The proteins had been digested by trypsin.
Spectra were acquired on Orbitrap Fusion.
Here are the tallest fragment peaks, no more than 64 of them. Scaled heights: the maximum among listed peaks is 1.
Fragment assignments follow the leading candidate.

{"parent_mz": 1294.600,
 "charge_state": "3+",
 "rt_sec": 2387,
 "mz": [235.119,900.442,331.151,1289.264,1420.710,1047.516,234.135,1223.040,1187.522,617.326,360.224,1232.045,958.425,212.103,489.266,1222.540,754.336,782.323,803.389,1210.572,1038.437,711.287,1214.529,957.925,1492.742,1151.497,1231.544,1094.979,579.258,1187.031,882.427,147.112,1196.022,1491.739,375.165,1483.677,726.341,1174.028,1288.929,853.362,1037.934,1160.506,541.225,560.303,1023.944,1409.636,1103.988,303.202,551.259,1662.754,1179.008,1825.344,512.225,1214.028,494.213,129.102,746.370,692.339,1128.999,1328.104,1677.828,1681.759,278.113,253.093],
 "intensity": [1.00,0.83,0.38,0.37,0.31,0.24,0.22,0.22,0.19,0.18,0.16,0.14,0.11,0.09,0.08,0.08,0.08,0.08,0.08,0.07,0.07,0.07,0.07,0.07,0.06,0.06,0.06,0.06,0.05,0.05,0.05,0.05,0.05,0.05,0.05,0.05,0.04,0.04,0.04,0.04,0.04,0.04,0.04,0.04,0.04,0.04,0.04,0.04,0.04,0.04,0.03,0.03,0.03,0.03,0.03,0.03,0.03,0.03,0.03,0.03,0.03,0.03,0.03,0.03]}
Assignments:
147.112	y(1) +K
303.202	y(3) +GV
360.224	y(4) +G
489.266	y(5) +E
560.303	y(6) +A
617.326	y(7) +G
746.370	y(8) +E
803.389	y(9) +G
900.442	y(10) +P
1047.516	y(11) +F
1210.572	y(12) +Y
1420.710	y(14) +PL
1491.739	y(15) +A
235.119	b(2) +HP
512.225	b(4) +NY
1222.540	b(10)
1160.506	b(20)++
1196.022	b(21)++ +A
1231.544	b(22)++ +A
129.102	y(1)-H2O
882.427	y(10)-H2O
331.151	b(3)-H2O
494.213	b(4)-H2O
1662.754	b(15)-H2O
957.925	b(17)-H2O++
1037.934	b(18)-H2O++
1038.437	b(18)-NH3++
1094.979	b(19)-NH3++
1151.497	b(20)-H2O++
1187.031	b(21)-H2O++
1187.522	b(21)-NH3++
1223.040	b(22)-NH3++
1328.104	b(24)-NH3++
1409.636	b(25)-NH3++
1288.929	parent-NH3+++
212.103	internal-PN
253.093	internal-HD
278.113	internal-NY
375.165	internal-PNY
541.225	internal-PGEGAE
579.258	internal-PNYGF
692.339	internal-PNYGFI
958.425	b(17)-H2O++ M+1
1232.045	b(22)++ M+1
1492.742	y(15) M+1
Interpretation: HPNYGFITYETSQAAHDC(cam)LNAAPLYFPGEGAEGGVK
Confidence: strong, 90%
Formula: C174H249N45O55S
Cleavages seen: 17 of 35
Neutral mass: 3880.778 Da
Residues whose order the peaks leave open: H1-P2, N3-Y4, G5-E10, T11-N20, P23-L24, G34-V35